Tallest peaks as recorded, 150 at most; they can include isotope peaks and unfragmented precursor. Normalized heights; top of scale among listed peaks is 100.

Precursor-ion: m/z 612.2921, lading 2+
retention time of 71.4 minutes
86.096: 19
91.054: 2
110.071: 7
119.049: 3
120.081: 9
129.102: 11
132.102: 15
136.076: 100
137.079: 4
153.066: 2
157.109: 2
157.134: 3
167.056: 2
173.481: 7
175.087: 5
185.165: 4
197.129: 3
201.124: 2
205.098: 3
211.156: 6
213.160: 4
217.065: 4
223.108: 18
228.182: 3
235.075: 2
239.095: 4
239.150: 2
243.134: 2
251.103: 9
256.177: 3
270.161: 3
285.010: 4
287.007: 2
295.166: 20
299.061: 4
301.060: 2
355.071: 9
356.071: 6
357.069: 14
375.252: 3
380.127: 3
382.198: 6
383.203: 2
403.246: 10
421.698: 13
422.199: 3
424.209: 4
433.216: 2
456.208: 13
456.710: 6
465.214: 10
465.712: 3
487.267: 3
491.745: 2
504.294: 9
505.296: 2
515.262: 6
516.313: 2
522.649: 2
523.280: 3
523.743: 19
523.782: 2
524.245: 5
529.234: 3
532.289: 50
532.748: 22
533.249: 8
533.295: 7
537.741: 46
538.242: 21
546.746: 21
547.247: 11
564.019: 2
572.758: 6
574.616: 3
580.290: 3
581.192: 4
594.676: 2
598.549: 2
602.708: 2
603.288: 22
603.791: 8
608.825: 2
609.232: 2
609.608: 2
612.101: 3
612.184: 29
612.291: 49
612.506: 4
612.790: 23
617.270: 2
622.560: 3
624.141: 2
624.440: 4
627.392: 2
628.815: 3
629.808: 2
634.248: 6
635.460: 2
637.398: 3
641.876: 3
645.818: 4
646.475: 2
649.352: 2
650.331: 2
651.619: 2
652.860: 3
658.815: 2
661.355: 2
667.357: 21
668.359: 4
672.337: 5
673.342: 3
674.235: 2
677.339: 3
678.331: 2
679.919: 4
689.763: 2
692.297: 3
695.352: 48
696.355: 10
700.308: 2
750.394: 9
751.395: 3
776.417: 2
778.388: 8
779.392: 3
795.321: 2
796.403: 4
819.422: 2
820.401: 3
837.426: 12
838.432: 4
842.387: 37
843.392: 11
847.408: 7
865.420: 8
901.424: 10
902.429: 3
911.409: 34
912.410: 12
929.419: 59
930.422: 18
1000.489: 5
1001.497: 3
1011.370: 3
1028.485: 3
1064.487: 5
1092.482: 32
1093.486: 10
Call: RVFEYM(ox)SYL [0.99]
Mods: oxidation on M6
Precursor error: +0.3 ppm
Bonds covered: 7 of 8
Source protein: Zinc finger protein 581 (ZNF581, Q9P0T4)
Location: 94-102
Interpreted peaks: [(86.096, "immonium L/I"), (120.081, "immonium F"), (132.102, "y1"), (136.076, "immonium Y"), (137.079, "immonium Y isotope"), (217.065, "internal M(ox)S-H2O"), (223.108, "internal SY-CO"), (228.182, "a2"), (235.075, "internal M(ox)S"), (239.150, "b2-NH3"), (251.103, "internal SY"), (256.177, "b2"), (295.166, "y2"), (375.252, "a3"), (382.198, "y3"), (383.203, "y3 isotope"), (403.246, "b3"), (421.698, "b6^2"), (422.199, "b6^2 isotope"), (456.208, "b7-H2O^2"), (456.710, "b7-H2O^2 isotope"), (465.214, "b7^2"), (465.712, "b7^2 isotope"), (504.294, "a4"), (505.296, "a4 isotope"), (515.262, "b4-NH3"), (529.234, "y4"), (532.289, "b4"), (533.295, "b4 isotope"), (537.741, "b8-H2O^2"), (538.242, "b8-H2O^2 isotope"), (546.746, "b8^2"), (547.247, "b8^2 isotope"), (580.290, "parent-CH4SO^2"), (603.288, "parent-H2O^2"), (603.791, "parent-H2O^2 isotope"), (612.291, "parent^2"), (612.790, "parent^2 isotope"), (667.357, "a5"), (668.359, "a5 isotope"), (677.339, "b5-H2O"), (678.331, "b5-NH3"), (692.297, "y5"), (695.352, "b5"), (696.355, "b5 isotope"), (778.388, "b6-CH4SO"), (779.392, "b6-CH4SO isotope"), (842.387, "b6"), (843.392, "b6 isotope"), (865.420, "b7-CH4SO"), (901.424, "a7"), (902.429, "a7 isotope"), (911.409, "b7-H2O"), (912.410, "b7-H2O isotope"), (929.419, "b7"), (930.422, "b7 isotope"), (1028.485, "b8-CH4SO"), (1064.487, "a8"), (1092.482, "b8"), (1093.486, "b8 isotope")]

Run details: Source species: Homo sapiens. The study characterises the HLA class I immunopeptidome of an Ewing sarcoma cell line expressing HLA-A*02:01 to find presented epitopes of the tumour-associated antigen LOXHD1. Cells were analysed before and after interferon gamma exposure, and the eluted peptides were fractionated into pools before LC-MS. Sample details: run type: fraction series; strain: SK-N-MC expressing HLA-A*02:01; material: cells; health: Ewing sarcoma; treatment: interferon gamma; dose: 100 IU/mL; time: 24 h; extract: HLA class I peptides (bb7.2 immunoprecipitation); fraction: 1. No protease step here; the peptides were measured undigested. Spectra were acquired by HCD fragmentation; the instrument was Orbitrap Fusion.